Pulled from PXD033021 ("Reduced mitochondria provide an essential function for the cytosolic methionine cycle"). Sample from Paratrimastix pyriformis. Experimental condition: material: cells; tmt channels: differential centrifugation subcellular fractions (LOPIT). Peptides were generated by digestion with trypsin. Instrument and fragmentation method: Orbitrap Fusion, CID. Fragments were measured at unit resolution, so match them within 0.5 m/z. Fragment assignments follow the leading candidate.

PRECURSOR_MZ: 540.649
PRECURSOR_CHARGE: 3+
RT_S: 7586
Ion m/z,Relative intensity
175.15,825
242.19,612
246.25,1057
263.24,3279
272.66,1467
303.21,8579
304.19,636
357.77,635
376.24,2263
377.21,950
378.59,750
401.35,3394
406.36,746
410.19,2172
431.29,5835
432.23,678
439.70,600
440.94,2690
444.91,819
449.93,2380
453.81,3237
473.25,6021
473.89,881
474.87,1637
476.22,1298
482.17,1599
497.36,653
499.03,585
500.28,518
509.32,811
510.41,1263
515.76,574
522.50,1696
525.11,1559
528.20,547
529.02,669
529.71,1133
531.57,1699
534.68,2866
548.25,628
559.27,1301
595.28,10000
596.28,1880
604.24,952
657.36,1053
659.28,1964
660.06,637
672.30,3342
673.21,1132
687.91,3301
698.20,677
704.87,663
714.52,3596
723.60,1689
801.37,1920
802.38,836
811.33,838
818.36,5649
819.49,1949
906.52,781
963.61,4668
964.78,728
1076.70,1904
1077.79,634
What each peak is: 175.15 is y1 +R; 246.25 is y2 +A; 303.21 is y3 +G; 431.29 is y4 +Q; 272.66 is y5++ +I; 657.36 is y6 +I; 714.52 is y7 +G; 357.77 is y7++; 401.35 is y8++ +S; 474.87 is y9++ +F; 531.57 is y10++ +L; 559.27 is b3 +[+229.1629]-TVE; 906.52 is b6 +LFS; 453.81 is b6++; 963.61 is b7 +G; 482.17 is b7++; 1076.70 is b8 +I; 595.28 is b9++ +I; 659.28 is b10++ +Q; 687.91 is b11++ +G; 723.60 is b12++ +A; 522.50 is y10-H2O++; 444.91 is b6-H2O++; 473.25 is b7-H2O++; 801.37 is y8 or b5-H2O; 534.68 is prec-H2O+++; 432.23 is y4 iso1; 964.78 is b7 iso1; 1077.79 is b8 iso1
Likeliest peptide: [+229.1629]-TVELFSGIIQGAR
Confidence: 0.99
Elemental formula: C70[13C]4H123N18[15N]O21 | Monoisotopic mass: 1618.9245 Da | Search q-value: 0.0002 | Protein match: Phosphoglycerate kinase (PGK, A0SNX2) | Position in protein: 303-315 | Order not shown by the fragments: T1-E3